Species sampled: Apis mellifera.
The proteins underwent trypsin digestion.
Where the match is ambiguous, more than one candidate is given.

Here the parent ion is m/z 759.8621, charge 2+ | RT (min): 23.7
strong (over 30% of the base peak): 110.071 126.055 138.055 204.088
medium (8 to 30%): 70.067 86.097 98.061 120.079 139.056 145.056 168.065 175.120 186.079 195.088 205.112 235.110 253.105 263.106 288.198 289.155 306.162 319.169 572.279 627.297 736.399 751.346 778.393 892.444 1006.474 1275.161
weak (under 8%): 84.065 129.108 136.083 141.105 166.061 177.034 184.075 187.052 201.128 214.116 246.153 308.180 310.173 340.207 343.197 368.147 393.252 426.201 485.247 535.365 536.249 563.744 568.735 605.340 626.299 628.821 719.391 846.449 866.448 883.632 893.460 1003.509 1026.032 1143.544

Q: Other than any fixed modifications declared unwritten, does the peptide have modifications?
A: No modification to report.

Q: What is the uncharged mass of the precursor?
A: 1517.710 Da, where the mass equals 2 times (m/z − 1.00728).

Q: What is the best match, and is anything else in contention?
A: DFLHNNPFVEMR (confidence 0.99)

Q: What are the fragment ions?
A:
70.067	immonium P
86.097	immonium L/I
110.071	immonium H
120.079	immonium F
175.120	y_1
235.110	a_2
263.106	b_2
306.162	y_2
572.279	y_9++
627.297	b_5
628.821	y_10++
751.346	precursor-NH3++
778.393	y_6
892.444	y_7
893.460	y_7 M+1
1006.474	y_8
1143.544	y_9

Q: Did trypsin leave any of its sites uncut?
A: No.

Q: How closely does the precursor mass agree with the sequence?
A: m/z (calc) = 759.8615; error = +0.7 ppm.

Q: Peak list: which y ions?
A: y1, y2, y6, y7, y8, y9 and y10.

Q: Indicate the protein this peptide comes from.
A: Uncharacterized protein LOC409179 (409179, A0A7M7R3E7), residues 316 to 327.